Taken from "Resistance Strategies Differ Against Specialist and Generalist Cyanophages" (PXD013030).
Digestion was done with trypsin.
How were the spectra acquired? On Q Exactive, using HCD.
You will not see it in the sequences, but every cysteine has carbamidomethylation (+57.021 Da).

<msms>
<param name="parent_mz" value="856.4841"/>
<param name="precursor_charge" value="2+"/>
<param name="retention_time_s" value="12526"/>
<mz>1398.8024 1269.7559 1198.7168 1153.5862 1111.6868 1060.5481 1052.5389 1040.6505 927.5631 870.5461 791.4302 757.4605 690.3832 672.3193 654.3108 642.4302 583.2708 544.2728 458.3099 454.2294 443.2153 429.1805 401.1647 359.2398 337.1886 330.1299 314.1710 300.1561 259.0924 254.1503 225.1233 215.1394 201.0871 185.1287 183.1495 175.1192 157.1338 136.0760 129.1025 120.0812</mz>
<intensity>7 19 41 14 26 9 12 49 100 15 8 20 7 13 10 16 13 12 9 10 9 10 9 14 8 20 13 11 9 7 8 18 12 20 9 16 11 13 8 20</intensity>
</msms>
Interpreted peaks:
- y1 +R, 175.1192
- y3 +LA, 359.2398
- y4 +V, 458.3099
- y6 +AL, 642.4302
- y7 +D, 757.4605
- y8 +L, 870.5461
- y9 +G, 927.5631
- y10 +L, 1040.6505
- y11 +A, 1111.6868
- y12 +S, 1198.7168
- y13 +A, 1269.7559
- y14 +E, 1398.8024
- b2 +LA, 185.1287
- b3 +E, 314.1710
- b4 +E, 443.2153
- b7 +ASA, 672.3193
- y16-NH3 2+, 791.4302
- b6-H2O, 583.2708
- b7-H2O, 654.3108
- b11-H2O, 1052.5389
- a2, 157.1338
- internal-AE, 201.0871
- internal-EE, 259.0924
- internal-LDA, 300.1561
- internal-AEE, 330.1299
- internal-AEEA, 401.1647
Peptide call: LAEEASALGLDALVLAR
Confidence in the match: 0.99
Modifications: none
Elemental formula: C75H130N20O25
Calculated monoisotopic mass: 1710.9516 Da
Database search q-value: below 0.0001
Precursor neutral mass: 1710.954 Da